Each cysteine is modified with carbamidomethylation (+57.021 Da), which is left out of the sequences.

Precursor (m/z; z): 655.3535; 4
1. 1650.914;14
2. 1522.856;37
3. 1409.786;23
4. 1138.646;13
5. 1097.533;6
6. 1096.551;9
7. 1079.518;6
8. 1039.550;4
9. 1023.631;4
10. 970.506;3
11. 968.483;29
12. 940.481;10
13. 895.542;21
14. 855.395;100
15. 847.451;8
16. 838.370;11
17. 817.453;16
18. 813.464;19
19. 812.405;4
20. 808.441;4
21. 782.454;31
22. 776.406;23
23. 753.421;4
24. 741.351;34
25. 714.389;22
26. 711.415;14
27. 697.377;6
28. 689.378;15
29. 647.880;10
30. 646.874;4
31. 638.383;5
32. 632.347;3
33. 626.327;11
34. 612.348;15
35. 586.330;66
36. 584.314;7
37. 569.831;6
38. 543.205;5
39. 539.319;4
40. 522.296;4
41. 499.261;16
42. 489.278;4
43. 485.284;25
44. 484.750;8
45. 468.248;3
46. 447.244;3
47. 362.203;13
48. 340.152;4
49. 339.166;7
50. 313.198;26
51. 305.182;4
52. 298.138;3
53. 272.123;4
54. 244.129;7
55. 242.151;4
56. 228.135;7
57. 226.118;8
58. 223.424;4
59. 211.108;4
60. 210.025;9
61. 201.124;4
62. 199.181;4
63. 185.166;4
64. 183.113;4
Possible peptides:
1. [Carbamyl]-LRPSEDNLQLDGVDKIAVLHGGTK: 0.85
Modified residues: carbamylation on the N-terminus
Chemical formula: C112H188N34O38
Error: +1.0 ppm
Matched intensity: 63%
Bond coverage: 17 of 23
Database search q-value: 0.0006
Protein: Endoplasmic reticulum transmembrane helix translocase (SPF1, P39986)
Residues: 321-344
Observed mass: 2617.385 Da
Residues the ladder does not order: L1-R2, P3-E5, G12-V13, G22-K24
Explained peaks: b7+ 855.40; y15+ 1522.86; b6+ 741.35; y8+ 782.45; b8+ 968.48; b2+ 313.20; y14+ 1409.79; y9+ 895.54; y5+ 499.26; y16-NH3++ 817.45; y6+ 612.35; y16+ 1650.91; y7+ 711.42; y4+ 362.20; y11+ 1138.65; b7-NH3+ 838.37; b5+ 626.33; y13++ 647.88; a8+ 940.48; b9+ 1096.55; b8++ 484.75; NL internal 228.14; DK internal 244.13; y11++ 569.83; b9-NH3+ 1079.52; PSEDN internal 543.21; LQ internal 242.15; DGV internal 272.12; y15-NH3++ 753.42; y3+ 305.18; y10+ 1023.63

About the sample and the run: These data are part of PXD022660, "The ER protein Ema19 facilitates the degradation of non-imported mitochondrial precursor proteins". Species in the dataset: Chlamydomonas reinhardtii and Saccharomyces cerevisiae. Recorded for this sample: material: cell lysate; medium: full medium with 2% glucose; extract: GFP-Trap co-immunoprecipitation, on-bead tryptic digest. Enzymatic digestion was performed using trypsin. These spectra were measured on Q Exactive HF. Processing: isotope clusters collapsed and converted to charge 1; other peaks left as measured.